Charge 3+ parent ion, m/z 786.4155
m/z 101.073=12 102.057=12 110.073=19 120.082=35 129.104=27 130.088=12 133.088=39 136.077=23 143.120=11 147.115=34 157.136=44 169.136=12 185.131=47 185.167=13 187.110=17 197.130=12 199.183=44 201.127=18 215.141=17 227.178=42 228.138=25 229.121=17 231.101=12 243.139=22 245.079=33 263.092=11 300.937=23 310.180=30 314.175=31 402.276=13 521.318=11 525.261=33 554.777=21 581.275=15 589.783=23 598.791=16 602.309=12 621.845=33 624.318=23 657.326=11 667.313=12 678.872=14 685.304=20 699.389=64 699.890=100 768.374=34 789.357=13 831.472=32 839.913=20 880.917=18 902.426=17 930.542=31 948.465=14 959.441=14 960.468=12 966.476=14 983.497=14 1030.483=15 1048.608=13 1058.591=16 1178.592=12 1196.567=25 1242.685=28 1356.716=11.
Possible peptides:
- ALEMGATDIVNPSQVNDTVAAIK | 0.99
PTMs: none
Calculated mass: 2356.1944 Da
Precursor error: +12.8 ppm
Bond coverage: 11 of 22
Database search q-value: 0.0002
Taxon: Leuconostoc gelidum
Ions assigned: y1 = 147.115, y4 = 402.276, y8 = 831.472, y9 = 930.542, y10 = 1058.591, y12 = 1242.685, y12^2 = 621.845, y13 = 1356.716, y13^2 = 678.872, b2 = 185.131, b3 = 314.175, b8 = 789.357, b9 = 902.426, y1-H2O = 129.104, y1-NH3 = 130.088, b10-H2O = 983.497, a2 = 157.136, immonium Q = 101.073, immonium E = 102.057

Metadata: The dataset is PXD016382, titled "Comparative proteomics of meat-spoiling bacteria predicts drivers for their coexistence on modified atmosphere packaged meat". Sample conditions: material: bacterial cells; medium: meat simulation medium; time: exponential growth phase. The protease here was trypsin. Measured on Q Exactive HF-X (HCD).